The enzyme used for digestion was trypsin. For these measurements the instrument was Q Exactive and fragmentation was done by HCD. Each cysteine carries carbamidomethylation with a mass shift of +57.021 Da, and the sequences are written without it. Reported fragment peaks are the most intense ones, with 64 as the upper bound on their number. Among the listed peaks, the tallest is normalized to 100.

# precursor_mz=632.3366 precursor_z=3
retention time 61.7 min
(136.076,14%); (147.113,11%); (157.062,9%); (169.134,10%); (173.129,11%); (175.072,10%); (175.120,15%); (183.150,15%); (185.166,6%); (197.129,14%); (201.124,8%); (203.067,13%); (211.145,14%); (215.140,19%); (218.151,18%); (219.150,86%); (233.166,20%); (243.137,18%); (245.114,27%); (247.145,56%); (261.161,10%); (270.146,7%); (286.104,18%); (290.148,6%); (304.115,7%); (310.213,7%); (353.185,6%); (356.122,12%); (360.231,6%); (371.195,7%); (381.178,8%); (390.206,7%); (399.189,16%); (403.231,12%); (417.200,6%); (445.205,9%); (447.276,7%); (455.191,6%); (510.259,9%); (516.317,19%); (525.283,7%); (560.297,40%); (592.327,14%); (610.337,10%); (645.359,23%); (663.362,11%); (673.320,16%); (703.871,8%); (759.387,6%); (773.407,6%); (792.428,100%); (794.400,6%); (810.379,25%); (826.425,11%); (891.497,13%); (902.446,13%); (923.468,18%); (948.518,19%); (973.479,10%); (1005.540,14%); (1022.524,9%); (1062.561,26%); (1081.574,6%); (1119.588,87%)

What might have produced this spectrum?
  VFLESSLPVIHYYEAK: almost certain, 99%

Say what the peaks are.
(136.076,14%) imm. Y; (147.113,11%) y1; (157.062,9%) none; (169.134,10%) none; (173.129,11%) none; (175.072,10%) none; (175.120,15%) none; (183.150,15%) none; (185.166,6%) none; (197.129,14%) none; (201.124,8%) y2-NH3; (203.067,13%) none; (211.145,14%) none; (215.140,19%) none; (218.151,18%) y2; (219.150,86%) a2; (233.166,20%) none; (243.137,18%) none; (245.114,27%) none; (247.145,56%) b2; (261.161,10%) none; (270.146,7%) none; (286.104,18%) internal ESS-H2O; (290.148,6%) none; (304.115,7%) internal ESS; (310.213,7%) internal LPV; (353.185,6%) none; (356.122,12%) none; (360.231,6%) b3; (371.195,7%) none; (381.178,8%) none; (390.206,7%) internal FLE; (399.189,16%) none; (403.231,12%) none; (417.200,6%) internal LESS; (445.205,9%) none; (447.276,7%) internal PVIH; (455.191,6%) none; (510.259,9%) y4; (516.317,19%) none; (525.283,7%) none; (560.297,40%) y9++; (592.327,14%) none; (610.337,10%) internal PVIHY; (645.359,23%) none; (663.362,11%) none; (673.320,16%) y5; (703.871,8%) y12++; (759.387,6%) y13-H2O++; (773.407,6%) none; (792.428,100%) none; (794.400,6%) none; (810.379,25%) y6; (826.425,11%) none; (891.497,13%) none; (902.446,13%) none; (923.468,18%) y7; (948.518,19%) none; (973.479,10%) none; (1005.540,14%) none; (1022.524,9%) y8; (1062.561,26%) none; (1081.574,6%) none; (1119.588,87%) y9
Probable second peptide in the scan: SDGGGVFEILDR [z=2] - y1 175.12, b2 203.07, y2 290.15, y3 403.23, y4 516.32, y5 645.36, y6 792.43, y7 891.50, y8 948.52, y9 1005.54, y10 1062.56